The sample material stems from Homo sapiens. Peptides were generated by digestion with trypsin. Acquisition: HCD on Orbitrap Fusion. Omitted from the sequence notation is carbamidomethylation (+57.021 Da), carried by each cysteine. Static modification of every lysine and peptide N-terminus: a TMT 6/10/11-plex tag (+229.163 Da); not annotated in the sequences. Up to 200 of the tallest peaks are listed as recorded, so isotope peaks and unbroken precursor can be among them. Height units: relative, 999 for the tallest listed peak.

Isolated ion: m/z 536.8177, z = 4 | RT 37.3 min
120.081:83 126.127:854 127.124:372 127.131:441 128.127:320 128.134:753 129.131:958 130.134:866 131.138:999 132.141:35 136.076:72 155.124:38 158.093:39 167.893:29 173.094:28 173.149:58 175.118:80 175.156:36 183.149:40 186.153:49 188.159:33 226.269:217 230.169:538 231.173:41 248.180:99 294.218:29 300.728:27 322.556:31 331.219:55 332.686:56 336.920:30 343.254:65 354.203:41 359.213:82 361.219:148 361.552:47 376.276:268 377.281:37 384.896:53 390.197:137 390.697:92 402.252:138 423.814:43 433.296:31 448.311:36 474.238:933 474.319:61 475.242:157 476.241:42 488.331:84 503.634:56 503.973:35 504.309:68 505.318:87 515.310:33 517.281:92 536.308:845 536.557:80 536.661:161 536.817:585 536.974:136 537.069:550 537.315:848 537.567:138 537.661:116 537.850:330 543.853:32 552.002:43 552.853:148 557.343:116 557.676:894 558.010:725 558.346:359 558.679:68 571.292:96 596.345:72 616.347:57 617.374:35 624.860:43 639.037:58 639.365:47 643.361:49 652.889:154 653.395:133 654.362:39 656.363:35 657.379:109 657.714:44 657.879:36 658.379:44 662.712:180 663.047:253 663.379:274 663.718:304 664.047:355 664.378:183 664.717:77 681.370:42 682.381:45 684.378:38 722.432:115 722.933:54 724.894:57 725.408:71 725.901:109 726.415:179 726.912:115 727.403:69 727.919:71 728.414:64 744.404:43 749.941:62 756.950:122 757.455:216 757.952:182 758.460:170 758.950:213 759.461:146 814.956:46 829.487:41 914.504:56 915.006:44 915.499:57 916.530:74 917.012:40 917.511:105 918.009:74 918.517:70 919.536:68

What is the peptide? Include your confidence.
{"EDPIRAEEELKK": "near certain"}

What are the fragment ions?
reporter ion 126.127, reporter ion 127.124, reporter ion 127.131, reporter ion 128.127, reporter ion 128.134, reporter ion 129.131, reporter ion 130.134, reporter ion 131.138, reporter ion 13C 132.141, tag ion 230.169, tag ion 13C 231.173, a1 331.219, b1 359.213, y1 376.276, y1 13C 377.281, y3^2 423.814, b2 474.238, b2 13C 475.242, y4^2 488.331, parent^4 536.817, parent^4 13C 537.069, parent^4 13C2 537.315, parent^4 13C3 537.567, y5-H2O^2 543.853, y5^2 552.853, y10^3 557.676, y10^3 13C 558.010, y10^3 13C2 558.346, y10^3 13C3 558.679, b3 571.292, y6^2 617.374, y7^2 652.889, y7^2 13C 653.395, b4 684.378, y8-NH3^2 722.432, y8-NH3^2 13C 722.933

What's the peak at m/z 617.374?
The ion observed at m/z 617.374 is y6^2. It represents the last 6 residues (EEELKK), charge 2+.